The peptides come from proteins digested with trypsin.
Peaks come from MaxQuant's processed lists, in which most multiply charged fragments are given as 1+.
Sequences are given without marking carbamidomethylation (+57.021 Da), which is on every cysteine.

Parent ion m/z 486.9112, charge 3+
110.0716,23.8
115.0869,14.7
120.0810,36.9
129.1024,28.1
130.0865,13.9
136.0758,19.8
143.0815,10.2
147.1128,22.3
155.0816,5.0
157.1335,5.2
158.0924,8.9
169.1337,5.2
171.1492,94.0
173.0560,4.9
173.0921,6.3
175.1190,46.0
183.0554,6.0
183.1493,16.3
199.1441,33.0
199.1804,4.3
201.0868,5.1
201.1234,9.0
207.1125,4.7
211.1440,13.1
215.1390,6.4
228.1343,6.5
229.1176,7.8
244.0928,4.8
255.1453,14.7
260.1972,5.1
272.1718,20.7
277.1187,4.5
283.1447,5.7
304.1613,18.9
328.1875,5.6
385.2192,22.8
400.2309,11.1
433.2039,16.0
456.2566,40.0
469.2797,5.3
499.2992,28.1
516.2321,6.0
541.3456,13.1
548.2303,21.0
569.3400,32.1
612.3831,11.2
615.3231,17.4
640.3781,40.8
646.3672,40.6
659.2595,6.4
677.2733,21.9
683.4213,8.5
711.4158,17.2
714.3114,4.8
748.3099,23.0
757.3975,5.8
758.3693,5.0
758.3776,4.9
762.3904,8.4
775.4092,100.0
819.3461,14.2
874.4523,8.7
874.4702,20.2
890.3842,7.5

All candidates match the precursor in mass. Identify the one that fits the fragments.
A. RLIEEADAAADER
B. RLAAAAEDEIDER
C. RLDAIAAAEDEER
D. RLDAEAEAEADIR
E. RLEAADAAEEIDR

Best fit: C
The b and y ions that match come to 2 for A, 2 for B, 13 for C, 3 for D and 1 for E.

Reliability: high
Peak labels: y1 (175.12); b6 (640.38); b4 (456.26); b5 (569.34); y6 (748.31); b3 (385.22); y5 (677.27); y4 (548.23); y2 (304.16); b7 (711.42); y3 (433.20); y7 (819.35); a5 (541.35); a6 (612.38); y1-NH3 (158.09); a7 (683.42); y8 (890.38); y5-H2O (659.26)